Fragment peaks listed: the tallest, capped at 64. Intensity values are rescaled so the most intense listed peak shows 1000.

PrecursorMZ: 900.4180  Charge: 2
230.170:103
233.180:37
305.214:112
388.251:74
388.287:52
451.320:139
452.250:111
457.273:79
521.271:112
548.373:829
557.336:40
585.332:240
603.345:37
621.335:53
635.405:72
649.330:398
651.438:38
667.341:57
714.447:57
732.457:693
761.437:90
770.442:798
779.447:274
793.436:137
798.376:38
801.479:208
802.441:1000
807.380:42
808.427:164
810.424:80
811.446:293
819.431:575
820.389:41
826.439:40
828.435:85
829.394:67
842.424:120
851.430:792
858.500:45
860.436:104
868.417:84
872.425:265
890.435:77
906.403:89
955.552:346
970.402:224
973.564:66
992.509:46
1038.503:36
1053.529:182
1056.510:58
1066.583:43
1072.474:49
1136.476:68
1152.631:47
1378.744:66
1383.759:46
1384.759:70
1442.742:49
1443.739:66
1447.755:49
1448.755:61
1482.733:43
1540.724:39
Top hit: (tmtpro)-M(ox)S(ph)QPGS(ph)PSPK(tmtpro)
Match probability: 99%
PTMs: a TMTpro tag on the N-terminus, oxidation on M1, phosphorylation on S2, phosphorylation on S6 and a TMTpro tag on K10; Molecular formula: C58[13C]14H122N14[15N]4O28P2S; Theoretical neutral mass: 1798.8223 Da; Explained intensity: 42%; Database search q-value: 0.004; Protein match: Chromodomain-helicase-DNA-binding protein 4 (CHD4, Q14839); Protein positions: 1530-1539; Order not fixed by the main ion series: S2-Q3, P4-S6
Peak annotations: 305.214 whole tag | 451.320 y1 | 452.250 b1 | 521.271 b2-H3PO4 | 548.373 y2 | 635.405 y3 | 649.330 b3-H3PO4 | 714.447 y4-H2O | 732.457 y4 | 801.479 y5-H3PO4 | 851.430 p-H3PO4++ | 858.500 y6-H3PO4 | 868.417 p-CH4SO++ | 955.552 y7-H3PO4 | 970.402 b6-H3PO4 | 1053.529 y7

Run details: The sample was sourced from Homo sapiens. Recorded for this sample: run type: fraction series; extract: Fe-NTA phosphopeptide enrichment; fraction: 2. The enzyme used for digestion was trypsin. Instrument = Orbitrap Ascend; fragmentation = HCD.